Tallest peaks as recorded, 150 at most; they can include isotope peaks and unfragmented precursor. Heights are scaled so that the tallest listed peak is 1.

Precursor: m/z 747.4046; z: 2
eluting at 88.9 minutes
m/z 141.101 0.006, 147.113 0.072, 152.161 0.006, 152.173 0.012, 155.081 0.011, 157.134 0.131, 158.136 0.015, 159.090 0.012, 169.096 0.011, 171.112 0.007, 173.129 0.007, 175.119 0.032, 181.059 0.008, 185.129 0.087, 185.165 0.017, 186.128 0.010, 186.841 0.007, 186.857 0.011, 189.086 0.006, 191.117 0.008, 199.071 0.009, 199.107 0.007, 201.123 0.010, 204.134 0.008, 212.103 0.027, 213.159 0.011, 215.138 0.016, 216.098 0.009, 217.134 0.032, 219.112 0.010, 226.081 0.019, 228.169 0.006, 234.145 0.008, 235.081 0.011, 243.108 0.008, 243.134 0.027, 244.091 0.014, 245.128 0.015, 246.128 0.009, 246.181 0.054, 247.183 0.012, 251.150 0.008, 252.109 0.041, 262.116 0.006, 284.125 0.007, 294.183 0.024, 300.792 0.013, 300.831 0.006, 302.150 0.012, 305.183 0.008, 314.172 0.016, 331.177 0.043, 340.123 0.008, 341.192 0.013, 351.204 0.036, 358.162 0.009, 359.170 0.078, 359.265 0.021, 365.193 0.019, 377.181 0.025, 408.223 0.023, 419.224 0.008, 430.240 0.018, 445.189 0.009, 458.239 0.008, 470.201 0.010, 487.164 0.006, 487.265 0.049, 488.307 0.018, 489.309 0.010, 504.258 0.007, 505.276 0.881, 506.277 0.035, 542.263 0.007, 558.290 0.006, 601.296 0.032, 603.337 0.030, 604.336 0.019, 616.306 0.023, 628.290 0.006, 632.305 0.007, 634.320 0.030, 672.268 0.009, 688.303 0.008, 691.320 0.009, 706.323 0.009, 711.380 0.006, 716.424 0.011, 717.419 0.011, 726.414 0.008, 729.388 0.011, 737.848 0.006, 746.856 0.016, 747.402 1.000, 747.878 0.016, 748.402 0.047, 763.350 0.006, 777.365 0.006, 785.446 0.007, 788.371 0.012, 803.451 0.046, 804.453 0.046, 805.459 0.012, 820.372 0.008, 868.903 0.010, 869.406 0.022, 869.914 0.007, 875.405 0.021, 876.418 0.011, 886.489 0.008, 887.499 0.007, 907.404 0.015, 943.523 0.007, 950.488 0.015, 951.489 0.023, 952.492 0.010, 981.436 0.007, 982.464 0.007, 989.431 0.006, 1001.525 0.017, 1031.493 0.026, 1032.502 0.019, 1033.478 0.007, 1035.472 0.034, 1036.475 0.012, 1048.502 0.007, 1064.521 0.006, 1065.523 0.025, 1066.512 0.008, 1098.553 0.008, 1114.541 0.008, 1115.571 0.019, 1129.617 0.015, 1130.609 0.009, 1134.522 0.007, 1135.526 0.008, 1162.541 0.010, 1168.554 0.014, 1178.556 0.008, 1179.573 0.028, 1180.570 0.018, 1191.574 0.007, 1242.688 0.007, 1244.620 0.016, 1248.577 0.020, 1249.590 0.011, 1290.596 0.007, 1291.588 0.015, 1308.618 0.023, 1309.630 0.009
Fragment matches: 147.113: y1, 234.145: y2, 305.183: y3, 943.523: y9, 1129.617: y10, 1242.688: y11, 252.109: b2, 365.193: b3, 235.081: b2-NH3, 747.402: parent++, 159.090: W immonium
Proposed peptide: NHLWGHALFLASK
Confidence: 0.90
Other contenders: none
Modified residues: none; Formula: C71H104N20O16; Theoretical neutral mass: 1492.7939 Da; Mass error: +0.5 ppm; Explained intensity: 28%; Bonds covered: 6 of 12; Precursor neutral mass: 1492.795 Da

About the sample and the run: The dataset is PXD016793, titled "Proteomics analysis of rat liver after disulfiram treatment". Taxonomy: Rattus norvegicus. Sample details: strain: Sprague-Dawley; material: liver; treatment: none (standard diet alone); dose: 0 mg/kg body weight; medium: standard diet; time: 12 weeks. Proteins were digested with trypsin. The spectra come from Q Exactive, and fragmentation was by HCD.